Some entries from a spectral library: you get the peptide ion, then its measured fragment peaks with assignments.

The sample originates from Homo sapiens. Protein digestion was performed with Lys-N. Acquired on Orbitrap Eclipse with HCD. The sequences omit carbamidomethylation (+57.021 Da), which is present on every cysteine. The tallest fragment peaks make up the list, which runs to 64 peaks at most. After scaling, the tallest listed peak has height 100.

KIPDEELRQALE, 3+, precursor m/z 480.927
120.08 9
129.10 100
130.05 30 y1-H2O
141.10 6
148.06 64 y1
159.09 23
187.09 4
197.16 11
213.09 4
214.19 4 a2
224.18 5 b2-H2O
225.16 2 b2-NH3
229.02 6
242.19 14 b2
245.09 17
261.14 6 y2
262.12 6
342.13 4 PDE internal
420.71 2
434.71 14
454.27 3 b4
456.23 11
461.72 4
469.28 4 LRQA internal
470.23 23
471.17 3 PDEE internal
491.27 5 b8²⁺
512.78 4
513.27 3
526.77 4
527.28 3
546.79 2 b9-NH3²⁺
555.30 16 b9²⁺
568.32 3
576.82 16
583.30 3 b5
585.34 3
586.33 5
590.82 19 b10²⁺
598.33 2 y5-H2O
616.34 4 y5
633.36 7
647.36 3 b11²⁺
671.43 3
698.41 7
699.42 12
711.41 2 y6-H2O
712.36 2 b6
727.37 4
729.42 5 y6
740.36 5 PDEELR internal
840.44 5 y7-H2O
842.41 4
868.42 12
885.45 3
911.45 19
939.45 58
939.70 2
955.49 2
956.49 4
1024.54 19
1052.54 40
1165.59 2
1180.62 2 b10
Certainty: confident

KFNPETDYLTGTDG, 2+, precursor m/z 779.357
120.08 19 immonium F
129.10 100
136.08 51 immonium Y
159.08 42 TG internal
160.69 11
173.11 10
189.09 17 TD-CO internal
191.07 72 y2
217.08 39 TD internal
229.02 30
229.05 24
243.14 13
256.09 28
260.12 15 TGT internal
274.10 11 y3-H2O
292.12 14 y3
331.13 42 y4-H2O
349.13 12 y4
372.20 12 b3-H2O
373.19 14 b3-NH3
375.15 28 TGTD internal
390.21 33 b3
432.17 25 y5-H2O
443.18 11 PETD internal
450.18 18 y5
538.99 10
578.25 12
596.29 14 b10-H2O²⁺
606.24 19 PETDY internal
717.35 15 b6
720.31 13
751.49 23
761.48 16
832.38 47 b7
978.43 17 b8-NH3
995.46 70 b8
1080.53 15 a9
1108.53 45 b9
1191.55 12
1209.58 22 b10
1267.59 12
Certainty: confident